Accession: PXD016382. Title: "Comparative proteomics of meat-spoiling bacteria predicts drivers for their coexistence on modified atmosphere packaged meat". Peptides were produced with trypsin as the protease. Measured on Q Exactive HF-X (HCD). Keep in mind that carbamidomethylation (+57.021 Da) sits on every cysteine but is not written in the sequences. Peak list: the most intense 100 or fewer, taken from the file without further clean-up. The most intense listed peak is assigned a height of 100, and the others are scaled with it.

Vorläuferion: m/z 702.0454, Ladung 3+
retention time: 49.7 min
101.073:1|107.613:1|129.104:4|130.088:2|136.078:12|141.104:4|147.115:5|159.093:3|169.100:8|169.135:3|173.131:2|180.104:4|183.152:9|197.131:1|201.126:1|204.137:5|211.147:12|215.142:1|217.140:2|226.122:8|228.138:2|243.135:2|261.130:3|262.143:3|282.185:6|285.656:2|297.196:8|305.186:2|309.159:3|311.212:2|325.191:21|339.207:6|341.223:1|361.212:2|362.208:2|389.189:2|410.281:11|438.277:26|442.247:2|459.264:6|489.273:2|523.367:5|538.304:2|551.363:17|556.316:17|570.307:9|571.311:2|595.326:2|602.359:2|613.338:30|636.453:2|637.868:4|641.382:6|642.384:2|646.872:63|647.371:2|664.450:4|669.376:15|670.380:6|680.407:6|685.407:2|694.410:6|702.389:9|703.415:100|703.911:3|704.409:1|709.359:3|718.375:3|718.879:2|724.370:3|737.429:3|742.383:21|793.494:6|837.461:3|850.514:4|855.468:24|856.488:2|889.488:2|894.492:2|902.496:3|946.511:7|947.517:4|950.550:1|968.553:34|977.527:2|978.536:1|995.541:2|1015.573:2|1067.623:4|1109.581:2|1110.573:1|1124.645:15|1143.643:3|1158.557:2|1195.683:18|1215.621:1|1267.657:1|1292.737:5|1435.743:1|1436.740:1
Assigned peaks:
  147.115 y1 +K
  262.143 y2 +D
  361.212 y3 +V
  489.273 y4 +Q
  602.359 y5 +L
  889.488 y7 +WT
  946.511 y8 +G
  1109.581 y9 +Y
  1267.657 y11 +GT
  1435.743 y13 +PA
  718.375 y13^2+
  442.247 b4
  570.307 b5 +Q
  285.656 b5^2+
  669.376 b6 +V
  837.461 b8 +PA
  894.492 b9 +G
  995.541 b10 +T
  1215.621 b12 +YG
  129.104 y1-18
  130.088 y1-17
  977.527 b10-18
  641.382 a6
  101.073 immonium Q
  136.078 immonium Y
  159.093 immonium W
  571.311 b5 isotope
  642.384 a6 isotope
  670.380 b6 isotope
  718.879 y13^2+ isotope
  947.517 y8 isotope
  978.536 b10-18 isotope
  1436.740 y13 isotope
Peptide matches:
- RGEVQVPAGTYGWTLQVDK: confident, 99%
Formula: C94H146N26O29
Calculated mass: 2103.0749 Da
Bonds covered: 13 of 18
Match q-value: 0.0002
Protein match: L,D-transpeptidase family protein (RAK27_03105, A0AAW9JY63)
Organism: Carnobacterium maltaromaticum
Observed mass: 2103.114 Da
Residues whose order the peaks leave open: R1-V4, P7-A8, W13-T14